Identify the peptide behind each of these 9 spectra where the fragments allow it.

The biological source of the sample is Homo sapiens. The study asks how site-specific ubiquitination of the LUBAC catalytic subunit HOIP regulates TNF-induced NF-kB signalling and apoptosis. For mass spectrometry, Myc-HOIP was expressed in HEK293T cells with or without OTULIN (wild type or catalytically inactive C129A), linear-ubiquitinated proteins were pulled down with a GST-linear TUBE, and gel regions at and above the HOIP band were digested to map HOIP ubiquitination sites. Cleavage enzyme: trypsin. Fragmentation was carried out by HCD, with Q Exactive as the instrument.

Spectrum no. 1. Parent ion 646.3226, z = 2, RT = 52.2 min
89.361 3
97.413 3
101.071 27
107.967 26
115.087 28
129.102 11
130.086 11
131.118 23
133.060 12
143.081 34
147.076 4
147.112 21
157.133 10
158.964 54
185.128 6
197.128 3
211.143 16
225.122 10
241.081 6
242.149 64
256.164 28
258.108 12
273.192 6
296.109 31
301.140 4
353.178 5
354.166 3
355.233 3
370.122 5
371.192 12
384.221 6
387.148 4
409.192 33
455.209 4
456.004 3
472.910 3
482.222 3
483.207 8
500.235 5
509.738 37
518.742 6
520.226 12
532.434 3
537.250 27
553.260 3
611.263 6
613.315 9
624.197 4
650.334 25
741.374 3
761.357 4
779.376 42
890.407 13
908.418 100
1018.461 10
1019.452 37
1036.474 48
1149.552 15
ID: AALQEELQLC[+45.9877]K (prob. 0.90)
Fragment annotation: Q immonium = 101.071, a2 = 115.087, y1-H2O = 129.102, y1-NH3 = 130.086, b2 = 143.081, y1 = 147.112, AL-CO internal = 157.133, AL internal = 185.128, LQ internal = 242.149, b3 = 256.164, QE internal = 258.108, y2 = 296.109, LQE-H2O internal = 353.178, LQL internal = 355.233, LQE internal = 371.192, b4 = 384.221, QEE internal = 387.148, y3 = 409.192, LQEE internal = 500.235, y8-H2O++ = 509.738, y8++ = 518.742, y4-NH3 = 520.226, y4 = 537.250, y5 = 650.334, y6 = 779.376, y7-H2O = 890.407, y7 = 908.418, y8-H2O = 1018.461, y8-NH3 = 1019.452, y8 = 1036.474, y9 = 1149.552

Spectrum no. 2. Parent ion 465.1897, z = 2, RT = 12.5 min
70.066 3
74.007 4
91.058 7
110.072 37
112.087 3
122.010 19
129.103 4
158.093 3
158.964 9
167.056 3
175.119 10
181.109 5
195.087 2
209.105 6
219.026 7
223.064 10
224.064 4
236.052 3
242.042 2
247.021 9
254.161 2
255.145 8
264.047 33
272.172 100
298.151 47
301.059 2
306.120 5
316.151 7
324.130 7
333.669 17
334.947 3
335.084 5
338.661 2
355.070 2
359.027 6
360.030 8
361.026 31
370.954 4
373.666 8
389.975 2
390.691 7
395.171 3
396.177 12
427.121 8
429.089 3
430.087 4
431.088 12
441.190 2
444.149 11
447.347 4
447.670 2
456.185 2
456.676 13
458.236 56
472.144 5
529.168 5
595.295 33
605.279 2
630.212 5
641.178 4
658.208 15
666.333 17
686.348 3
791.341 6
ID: C[+45.9877]NAHGEPR (prob. 0.90)
Fragment annotation: P immonium = 70.066, H immonium = 110.072, R-NH3 immonium = 112.087, a1 = 122.010, y1-NH3 = 158.093, y1 = 175.119, AH-CO internal = 181.109, HG internal = 195.087, AH internal = 209.105, a2 = 236.052, b2-NH3 = 247.021, y2-H2O = 254.161, y2-NH3 = 255.145, b2 = 264.047, y2 = 272.172, y5++ = 298.151, HGE-H2O internal = 306.120, HGE internal = 324.130, y6++ = 333.669, b3 = 335.084, y7++ = 390.691, AHGE internal = 395.171, a4 = 444.149, precursor-H2O++ = 456.185, precursor-NH3++ = 456.676, y4 = 458.236, b4 = 472.144, b5 = 529.168, y5 = 595.295, a6 = 630.212, b6-NH3 = 641.178, b6 = 658.208, y6 = 666.333

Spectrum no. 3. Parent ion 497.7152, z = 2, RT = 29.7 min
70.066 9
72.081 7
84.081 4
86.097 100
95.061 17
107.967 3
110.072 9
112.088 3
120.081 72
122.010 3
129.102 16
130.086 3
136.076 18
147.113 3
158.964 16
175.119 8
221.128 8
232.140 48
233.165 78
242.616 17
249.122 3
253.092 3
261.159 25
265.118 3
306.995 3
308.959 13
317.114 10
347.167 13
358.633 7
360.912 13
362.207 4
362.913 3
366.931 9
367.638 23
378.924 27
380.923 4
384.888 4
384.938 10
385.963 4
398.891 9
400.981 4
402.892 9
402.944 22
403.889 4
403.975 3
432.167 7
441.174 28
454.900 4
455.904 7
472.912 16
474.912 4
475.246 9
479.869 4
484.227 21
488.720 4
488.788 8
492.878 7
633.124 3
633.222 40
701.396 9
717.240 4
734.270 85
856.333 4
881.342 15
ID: FLTC[+45.9877]GHDR (prob. 0.80) / none of these (prob. 0.20)
Fragment annotation: L/I immonium = 86.097, H immonium = 110.072, R-NH3 immonium = 112.088, F immonium = 120.081, y1 = 175.119, a2 = 233.165, y4++ = 242.616, HD internal = 253.092, b2 = 261.159, y5++ = 317.114, y6-H2O++ = 358.633, b3 = 362.207, y6++ = 367.638, y4 = 484.227, y5 = 633.222, y6-NH3 = 717.240, y6 = 734.270

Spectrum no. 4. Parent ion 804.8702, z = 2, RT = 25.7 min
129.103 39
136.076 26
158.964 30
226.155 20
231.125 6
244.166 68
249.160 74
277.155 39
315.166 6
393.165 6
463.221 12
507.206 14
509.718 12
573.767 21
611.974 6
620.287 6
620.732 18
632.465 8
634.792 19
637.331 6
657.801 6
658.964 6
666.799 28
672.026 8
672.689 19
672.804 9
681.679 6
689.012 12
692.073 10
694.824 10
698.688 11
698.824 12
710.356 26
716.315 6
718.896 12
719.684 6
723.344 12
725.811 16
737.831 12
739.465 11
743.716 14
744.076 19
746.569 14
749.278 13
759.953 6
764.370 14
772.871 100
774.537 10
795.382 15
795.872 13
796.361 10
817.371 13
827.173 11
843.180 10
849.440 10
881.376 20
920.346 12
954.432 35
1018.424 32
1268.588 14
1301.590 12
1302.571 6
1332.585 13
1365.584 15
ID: YIADKHNM[+15.9949]LGGC[+45.9877]PK (prob. 0.90)
Fragment annotation: y1-H2O = 129.103, Y immonium = 136.076, y2-H2O = 226.155, y2 = 244.166, a2 = 249.160, b2 = 277.155, ADK internal = 315.166, y3 = 393.165, b4 = 463.221, y5 = 507.206, y9++ = 509.718, y10++ = 573.767, y6 = 620.287, y12-H2O++ = 657.801, y12++ = 666.799, b6-H2O = 710.356, y13++ = 723.344, precursor-CH4SO++ = 772.871, precursor-H2O++ = 795.872, precursor-NH3++ = 796.361, y8-CH4SO = 817.371, y8 = 881.376, y9-CH4SO = 954.432, y9 = 1018.424, y12-CH4SO = 1268.588, y12 = 1332.585, b12 = 1365.584

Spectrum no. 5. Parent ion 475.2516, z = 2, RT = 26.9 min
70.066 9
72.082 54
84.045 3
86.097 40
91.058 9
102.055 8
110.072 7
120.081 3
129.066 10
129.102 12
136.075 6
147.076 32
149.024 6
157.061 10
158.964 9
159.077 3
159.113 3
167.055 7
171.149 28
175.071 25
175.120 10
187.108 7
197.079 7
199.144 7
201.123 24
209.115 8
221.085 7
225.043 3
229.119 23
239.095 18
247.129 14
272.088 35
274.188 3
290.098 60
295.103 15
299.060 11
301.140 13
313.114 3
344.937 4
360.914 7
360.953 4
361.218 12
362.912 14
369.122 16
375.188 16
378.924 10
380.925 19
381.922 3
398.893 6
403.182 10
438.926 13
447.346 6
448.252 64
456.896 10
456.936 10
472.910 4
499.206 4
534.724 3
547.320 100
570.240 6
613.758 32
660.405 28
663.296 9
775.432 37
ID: SSDIVSSVR (prob. 0.99)
Molecular formula: C38H68N12O16
Fragment annotation: V immonium = 72.082, L/I immonium = 86.097, a2 = 147.076, b2-H2O = 157.061, VS-CO internal = 159.113, b2 = 175.071, y1 = 175.120, VS internal = 187.108, DI-CO internal = 201.123, DI internal = 229.119, b3-H2O = 272.088, y2 = 274.188, b3 = 290.098, y3 = 361.218, a4 = 375.188, b4 = 403.182, y4 = 448.252, y5 = 547.320, y6 = 660.405, y7 = 775.432

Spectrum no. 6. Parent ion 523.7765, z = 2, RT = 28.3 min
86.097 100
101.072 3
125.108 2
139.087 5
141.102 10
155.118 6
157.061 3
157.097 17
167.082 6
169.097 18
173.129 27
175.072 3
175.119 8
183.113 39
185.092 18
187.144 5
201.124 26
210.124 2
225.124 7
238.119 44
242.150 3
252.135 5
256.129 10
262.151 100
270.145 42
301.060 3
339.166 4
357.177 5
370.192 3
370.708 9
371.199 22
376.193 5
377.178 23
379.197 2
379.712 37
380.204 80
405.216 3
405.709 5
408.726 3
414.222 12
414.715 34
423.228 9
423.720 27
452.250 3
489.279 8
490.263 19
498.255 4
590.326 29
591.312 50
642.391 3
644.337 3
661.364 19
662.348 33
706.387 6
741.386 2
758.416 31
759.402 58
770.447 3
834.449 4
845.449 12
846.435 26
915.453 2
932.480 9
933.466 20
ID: no peptide assigned
A peptide near this m/z would explain some peaks: LSSPATLNSR, 2+, precursor 523.29. Ions: y1 = 175.119, b2 = 201.124, y2 = 262.151, y3 = 376.193, y4 = 489.279, y5 = 590.326, y6 = 661.364, y7 = 758.416, y8 = 845.449, y9 = 932.480

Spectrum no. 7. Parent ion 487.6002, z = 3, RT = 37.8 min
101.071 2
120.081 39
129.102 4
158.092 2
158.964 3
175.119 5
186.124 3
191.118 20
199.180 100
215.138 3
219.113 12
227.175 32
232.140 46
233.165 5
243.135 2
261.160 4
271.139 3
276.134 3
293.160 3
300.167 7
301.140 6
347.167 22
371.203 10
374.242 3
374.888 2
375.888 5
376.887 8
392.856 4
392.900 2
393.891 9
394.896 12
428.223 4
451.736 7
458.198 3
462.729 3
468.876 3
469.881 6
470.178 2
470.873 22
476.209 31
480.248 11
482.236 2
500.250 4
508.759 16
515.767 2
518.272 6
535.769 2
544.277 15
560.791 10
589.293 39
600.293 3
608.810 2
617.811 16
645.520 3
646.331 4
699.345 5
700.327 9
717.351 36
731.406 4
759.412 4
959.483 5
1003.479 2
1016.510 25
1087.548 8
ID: LIFAGK[GG]QLEDGR (prob. 0.99)
Molecular formula: C64H105N19O20
Fragment annotation: Q immonium = 101.071, F immonium = 120.081, y1-NH3 = 158.092, y1 = 175.119, FA-CO internal = 191.118, a2 = 199.180, LE-CO internal = 215.138, FA internal = 219.113, b2 = 227.175, y2 = 232.140, IF-CO internal = 233.165, LE internal = 243.135, IF internal = 261.160, FAG internal = 276.134, GK[GG] internal = 300.167, y3 = 347.167, K[GG]Q internal = 371.203, b3 = 374.242, GK[GG]Q internal = 428.223, y4-H2O = 458.198, y4 = 476.209, y7++ = 480.248, y8-NH3++ = 500.250, y8++ = 508.759, FAGK[GG] internal = 518.272, y9-NH3++ = 535.769, y9++ = 544.277, y5 = 589.293, y10-H2O++ = 608.810, y10++ = 617.811, y6-H2O = 699.345, y6-NH3 = 700.327, y6 = 717.351, y7 = 959.483, y8 = 1016.510, y9 = 1087.548

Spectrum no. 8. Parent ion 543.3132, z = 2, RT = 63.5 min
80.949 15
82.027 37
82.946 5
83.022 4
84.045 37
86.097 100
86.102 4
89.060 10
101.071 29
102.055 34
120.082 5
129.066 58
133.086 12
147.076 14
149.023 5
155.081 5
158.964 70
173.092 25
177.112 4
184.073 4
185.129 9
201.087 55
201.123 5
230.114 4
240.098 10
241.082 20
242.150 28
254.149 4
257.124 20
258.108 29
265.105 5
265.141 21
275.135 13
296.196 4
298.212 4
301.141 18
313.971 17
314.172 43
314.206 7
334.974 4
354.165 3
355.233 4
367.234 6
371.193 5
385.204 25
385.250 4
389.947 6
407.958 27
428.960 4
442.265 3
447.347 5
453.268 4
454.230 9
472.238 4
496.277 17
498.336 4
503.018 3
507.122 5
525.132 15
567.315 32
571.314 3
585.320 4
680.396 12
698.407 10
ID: unknown

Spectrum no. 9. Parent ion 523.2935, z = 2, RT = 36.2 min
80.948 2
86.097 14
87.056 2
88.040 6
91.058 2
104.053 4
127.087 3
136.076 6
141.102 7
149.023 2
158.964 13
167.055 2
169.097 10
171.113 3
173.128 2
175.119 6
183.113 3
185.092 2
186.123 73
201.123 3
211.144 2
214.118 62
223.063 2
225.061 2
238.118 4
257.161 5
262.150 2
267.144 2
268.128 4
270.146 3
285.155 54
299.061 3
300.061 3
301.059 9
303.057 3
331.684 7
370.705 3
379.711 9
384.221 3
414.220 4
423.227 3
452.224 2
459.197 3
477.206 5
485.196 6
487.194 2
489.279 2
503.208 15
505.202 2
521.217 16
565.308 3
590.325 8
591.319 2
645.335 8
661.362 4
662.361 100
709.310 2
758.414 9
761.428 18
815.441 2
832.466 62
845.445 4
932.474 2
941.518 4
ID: unassigned